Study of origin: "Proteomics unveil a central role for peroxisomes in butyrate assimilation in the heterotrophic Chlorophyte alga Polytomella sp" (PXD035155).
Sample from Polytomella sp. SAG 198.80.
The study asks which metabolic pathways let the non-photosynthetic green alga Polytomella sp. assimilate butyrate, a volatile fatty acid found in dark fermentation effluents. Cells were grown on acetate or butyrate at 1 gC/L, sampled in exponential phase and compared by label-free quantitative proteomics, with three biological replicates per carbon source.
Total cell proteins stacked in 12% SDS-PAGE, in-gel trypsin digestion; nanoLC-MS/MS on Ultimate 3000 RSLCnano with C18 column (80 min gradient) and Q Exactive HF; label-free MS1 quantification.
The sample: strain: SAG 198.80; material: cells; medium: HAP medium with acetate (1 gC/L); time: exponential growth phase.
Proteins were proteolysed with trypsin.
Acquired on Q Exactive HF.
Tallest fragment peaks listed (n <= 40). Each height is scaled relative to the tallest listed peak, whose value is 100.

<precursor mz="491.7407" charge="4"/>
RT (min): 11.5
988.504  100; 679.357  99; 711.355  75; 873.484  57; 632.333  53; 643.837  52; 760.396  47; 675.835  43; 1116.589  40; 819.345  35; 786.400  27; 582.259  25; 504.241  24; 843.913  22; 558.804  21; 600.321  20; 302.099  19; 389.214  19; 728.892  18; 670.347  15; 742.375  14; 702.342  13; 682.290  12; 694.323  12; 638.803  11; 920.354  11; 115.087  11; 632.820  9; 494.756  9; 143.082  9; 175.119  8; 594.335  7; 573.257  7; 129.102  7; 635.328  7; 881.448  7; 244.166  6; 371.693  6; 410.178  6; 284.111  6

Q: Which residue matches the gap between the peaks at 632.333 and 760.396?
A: The spacing of 128.063 matches glutamine (Q), whose residue mass is 128.059.

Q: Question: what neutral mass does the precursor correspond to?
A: 1962.934 Da, which is the difference m/z − 1.00728 multiplied by 4.

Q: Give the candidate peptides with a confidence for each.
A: AAADDVASM[Oxidation]KDIQKDVDR
How sure: high

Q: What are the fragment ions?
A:
115.087 → a2
143.082 → b2
175.119 → y1
302.099 → internal ADD
371.693 → y6-H2O(2+)
389.214 → y3
494.756 → y8(2+)
504.241 → y4
558.804 → y9(2+)
632.333 → y5
643.837 → y11-CH4SO(2+)
675.835 → y11(2+)
679.357 → y12-CH4SO(2+)
702.342 → y12-H2O(2+)
711.355 → y12(2+)
742.375 → y6-H2O
760.396 → y6
873.484 → y7
988.504 → y8
1116.589 → y9

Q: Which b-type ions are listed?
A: b2.

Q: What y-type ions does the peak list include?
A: y1, y3, y4, y5, y6, y7, y8, y9, y11 and y12.

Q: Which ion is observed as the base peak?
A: For m/z 988.504, the assignment is y8: the last 8 residues (DIQKDVDR), charge 1+.

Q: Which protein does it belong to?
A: Cytochrome b-c1 complex subunit Rieske, mitochondrial (PPAR00522_LOCUS325, A0A7S0UN45, Polytomella parva), residues 166 to 183.